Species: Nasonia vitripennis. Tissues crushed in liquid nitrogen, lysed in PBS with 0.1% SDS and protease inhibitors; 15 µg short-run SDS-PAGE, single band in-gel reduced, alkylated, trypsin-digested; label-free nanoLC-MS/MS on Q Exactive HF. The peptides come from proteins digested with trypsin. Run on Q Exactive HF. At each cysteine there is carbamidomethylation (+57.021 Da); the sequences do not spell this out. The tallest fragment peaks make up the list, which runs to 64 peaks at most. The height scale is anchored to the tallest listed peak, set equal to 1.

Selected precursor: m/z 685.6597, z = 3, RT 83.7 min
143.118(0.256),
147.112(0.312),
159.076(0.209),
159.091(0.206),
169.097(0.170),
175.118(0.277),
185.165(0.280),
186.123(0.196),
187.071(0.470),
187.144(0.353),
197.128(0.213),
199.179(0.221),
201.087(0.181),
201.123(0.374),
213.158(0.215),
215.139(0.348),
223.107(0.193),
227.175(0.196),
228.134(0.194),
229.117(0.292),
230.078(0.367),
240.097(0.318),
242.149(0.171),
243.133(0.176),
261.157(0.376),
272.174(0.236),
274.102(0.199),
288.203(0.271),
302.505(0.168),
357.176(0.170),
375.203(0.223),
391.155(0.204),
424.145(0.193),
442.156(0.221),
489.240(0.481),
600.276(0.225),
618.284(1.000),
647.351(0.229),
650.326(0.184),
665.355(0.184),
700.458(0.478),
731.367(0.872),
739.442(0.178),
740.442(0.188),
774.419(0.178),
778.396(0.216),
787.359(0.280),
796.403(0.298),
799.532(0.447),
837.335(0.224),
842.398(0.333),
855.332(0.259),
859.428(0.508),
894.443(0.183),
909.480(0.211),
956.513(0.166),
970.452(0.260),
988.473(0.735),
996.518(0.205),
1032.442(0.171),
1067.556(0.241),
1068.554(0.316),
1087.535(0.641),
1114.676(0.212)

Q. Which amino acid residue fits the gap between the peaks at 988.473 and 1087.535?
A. The peaks are 99.062 apart, matching valine (V) with residue mass 99.068.

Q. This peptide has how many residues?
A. It contains 19 residues.

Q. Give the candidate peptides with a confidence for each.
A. {"ADSYAAEFIVEQLENNGGK": "99%"}

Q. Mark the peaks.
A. 147.112: y1 +K | 261.157: y3 +GG | 375.203: y4 +N | 489.240: y5 +N | 618.284: y6 +E | 731.367: y7 +L | 859.428: y8 +Q | 988.473: y9 +E | 1087.535: y10 +V | 187.071: b2 +AD | 274.102: b3 +S | 186.123: y2-H2O | 600.276: y6-H2O | 842.398: y8-NH3 | 970.452: y9-H2O | 837.335: b8-H2O | 159.076: a2 | 185.165: int(IV-CO) | 201.087: int(AE) | 201.123: int(VE-CO) | 213.158: int(IV) | 215.139: int(LE-CO) | 229.117: int(VE) | 242.149: int(QL) | 243.133: int(LE) | 357.176: int(VEQ)

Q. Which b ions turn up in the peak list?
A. b2 and b3.

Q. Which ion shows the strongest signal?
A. The peak at m/z 618.284 comes from y6, that is, the last 6 residues (ENNGGK), charge 1+.